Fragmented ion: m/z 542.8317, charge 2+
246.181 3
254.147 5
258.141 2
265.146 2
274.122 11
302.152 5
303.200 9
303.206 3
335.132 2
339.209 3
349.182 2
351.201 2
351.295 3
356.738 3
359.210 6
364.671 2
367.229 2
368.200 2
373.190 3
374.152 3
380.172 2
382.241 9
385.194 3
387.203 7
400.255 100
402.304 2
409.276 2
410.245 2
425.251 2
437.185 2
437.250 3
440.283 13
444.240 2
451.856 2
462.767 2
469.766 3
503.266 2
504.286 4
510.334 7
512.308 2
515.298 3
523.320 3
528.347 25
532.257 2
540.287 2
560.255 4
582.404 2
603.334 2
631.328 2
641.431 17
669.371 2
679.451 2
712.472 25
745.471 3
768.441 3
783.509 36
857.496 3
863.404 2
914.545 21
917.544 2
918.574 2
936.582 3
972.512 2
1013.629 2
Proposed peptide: AVMAAIKPGVK (99%)
Formula: C49H89N13O12S
Mass error: +1.3 ppm
Backbone bonds with an ion: 9 of 10
Measured neutral mass: 1083.649 Da
Explained peaks:
246.181 → y2
254.147 → internal PGV
274.122 → internal MAA
302.152 → b3
303.200 → y3
356.738 → y7^2
373.190 → b4
382.241 → y4-H2O
387.203 → internal MAAI
400.255 → y4
528.347 → y5
641.431 → y6
712.472 → y7
783.509 → y8
914.545 → y9
1013.629 → y10

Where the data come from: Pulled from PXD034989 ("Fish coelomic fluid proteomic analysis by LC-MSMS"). Digestion: trypsin. Which instrument? timsTOF Pro.